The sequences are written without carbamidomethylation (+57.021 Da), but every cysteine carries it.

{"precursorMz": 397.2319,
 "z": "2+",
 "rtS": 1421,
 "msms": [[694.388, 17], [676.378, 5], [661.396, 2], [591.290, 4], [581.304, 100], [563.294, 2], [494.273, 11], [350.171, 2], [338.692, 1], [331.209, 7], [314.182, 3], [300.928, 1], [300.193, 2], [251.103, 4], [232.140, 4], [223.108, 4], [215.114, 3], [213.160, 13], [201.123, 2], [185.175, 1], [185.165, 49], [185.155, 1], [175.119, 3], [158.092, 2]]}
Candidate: VLSYVGR
Confidence: very strong, 99%
Modified residues: none; Monoisotopic mass: 792.4494 Da; Error: -0.2 ppm; Backbone bonds with an ion: 6 of 6; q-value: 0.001; Observed mass: 792.449 Da; Residues whose order the peaks leave open: none
Annotated peaks:
158.092 → y1-NH3
175.119 → y1
185.165 → a2
201.123 → int. LS
213.160 → b2
215.114 → y2-NH3
223.108 → int. SY-CO
232.140 → y2
251.103 → int. SY
300.193 → b3
314.182 → y3-NH3
331.209 → y3
338.692 → y6-H2O²⁺
350.171 → int. SYV
494.273 → y4
563.294 → y5-H2O
581.304 → y5
676.378 → y6-H2O
694.388 → y6

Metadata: Sample conditions: organism: Botrytis cinerea; strain: B05.10; material: mycelium; genotype: wild type; medium: YEPD; extract: anti-lactyllysine enriched tryptic peptides. Enzymatic digestion was performed using trypsin. Instrument and fragmentation method: Q Exactive HF, HCD.